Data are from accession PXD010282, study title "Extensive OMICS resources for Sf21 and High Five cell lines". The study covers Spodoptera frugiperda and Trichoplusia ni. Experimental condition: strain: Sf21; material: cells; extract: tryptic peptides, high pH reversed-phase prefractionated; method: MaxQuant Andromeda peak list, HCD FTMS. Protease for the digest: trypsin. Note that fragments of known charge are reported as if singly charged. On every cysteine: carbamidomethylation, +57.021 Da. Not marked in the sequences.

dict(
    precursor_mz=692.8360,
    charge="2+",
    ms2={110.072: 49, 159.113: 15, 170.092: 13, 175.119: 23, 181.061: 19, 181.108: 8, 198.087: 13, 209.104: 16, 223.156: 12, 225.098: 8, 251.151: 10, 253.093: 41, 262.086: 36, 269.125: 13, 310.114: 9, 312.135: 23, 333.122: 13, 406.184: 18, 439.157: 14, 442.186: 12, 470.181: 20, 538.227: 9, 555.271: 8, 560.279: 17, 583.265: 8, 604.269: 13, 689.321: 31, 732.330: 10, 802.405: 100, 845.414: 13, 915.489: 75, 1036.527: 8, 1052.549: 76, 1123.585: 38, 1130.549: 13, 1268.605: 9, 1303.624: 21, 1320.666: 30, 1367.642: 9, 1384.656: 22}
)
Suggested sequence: NM(+15.99)AHILEQQER
Match confidence: secure
Alternative assignments: none
Monoisotopic mass: 1383.6565 Da
Share of listed intensity explained: 69%
Bonds covered: 7 of 10
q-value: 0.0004
Protein match: Ubiquitin carboxyl-terminal hydrolase (LOC118277891, A0A9R0DZJ9)
Protein positions: 359-369
Organism: Spodoptera frugiperda
Precursor neutral mass: 1383.657 Da
Residues the ladder does not order: N1-M2, Q8-E10
Annotation:
ion	m/z
immonium H	110.072
y1	175.119
internal AH-CO	181.108
b2-CH4SO	198.087
internal AH	209.104
internal HI-CO	223.156
internal HI	251.151
b2	262.086
b3-CH4SO	269.125
b3	333.122
b4-CH4SO	406.184
a4	442.186
b4	470.181
a5	555.271
y4	560.279
b5	583.265
y5	689.321
y6	802.405
y7	915.489
y8	1052.549
y9	1123.585
parent	1384.656